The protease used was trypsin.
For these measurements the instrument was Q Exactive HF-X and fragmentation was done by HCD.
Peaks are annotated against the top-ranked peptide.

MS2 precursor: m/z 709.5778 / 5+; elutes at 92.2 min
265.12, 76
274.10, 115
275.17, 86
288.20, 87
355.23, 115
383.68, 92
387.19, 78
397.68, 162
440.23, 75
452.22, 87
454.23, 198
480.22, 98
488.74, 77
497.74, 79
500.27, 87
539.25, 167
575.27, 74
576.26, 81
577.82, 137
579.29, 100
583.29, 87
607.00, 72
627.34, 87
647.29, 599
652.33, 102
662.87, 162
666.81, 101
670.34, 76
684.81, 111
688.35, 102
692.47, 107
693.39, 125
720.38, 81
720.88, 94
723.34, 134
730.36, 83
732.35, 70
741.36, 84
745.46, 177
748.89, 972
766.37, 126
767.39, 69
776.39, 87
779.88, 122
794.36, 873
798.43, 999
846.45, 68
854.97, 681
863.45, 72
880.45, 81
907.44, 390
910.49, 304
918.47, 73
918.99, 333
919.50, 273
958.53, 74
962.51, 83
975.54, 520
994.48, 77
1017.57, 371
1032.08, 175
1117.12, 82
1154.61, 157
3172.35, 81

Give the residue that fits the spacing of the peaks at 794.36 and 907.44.
The spacing of 113.08 matches leucine or isoleucine (L/I), whose residue mass is 113.08.

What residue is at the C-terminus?
K = lysine.

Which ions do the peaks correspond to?
275.17 [y2 +QK], 1017.57 [y8], 1154.61 [y9 +H], 577.82 [y9^2+], 627.34 [y10^2+ +V], 662.87 [y11^2+ +A], 720.38 [y12^2+ +D], 748.89 [y13^2+ +G], 798.43 [y14^2+ +V], 854.97 [y15^2+ +L], 918.99 [y16^2+ +Q], 975.54 [y17^2+ +L], 1032.08 [y18^2+ +I], 1117.12 [y20^2+ +GL], 576.26 [b5], 647.29 [b6 +A], 794.36 [b7 +F], 397.68 [b7^2+], 907.44 [b8 +L], 454.23 [b8^2+], 994.48 [b9 +S], 497.74 [b9^2+], 684.81 [b13^2+], 741.36 [b14^2+ +L], 918.47 [b17^2+ +ILQ], 500.27 [y4-NH3], 846.45 [y15-NH3^2+], 910.49 [y16-NH3^2+], 583.29 [b6-CH4SO], 730.36 [b7-CH4SO], 488.74 [b9-H2O^2+], 732.35 [b14-H2O^2+], 766.37 [a7], 274.10 [int(SEG)], 355.23 [int(ILQ)], 387.19 [int(SEGL)], 720.88 [y12^2+ isotope]

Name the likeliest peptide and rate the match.
M[Oxidation]RQSGAFLSTSEGLILQLVGDAVHPQFKEIQK
Probability: 0.99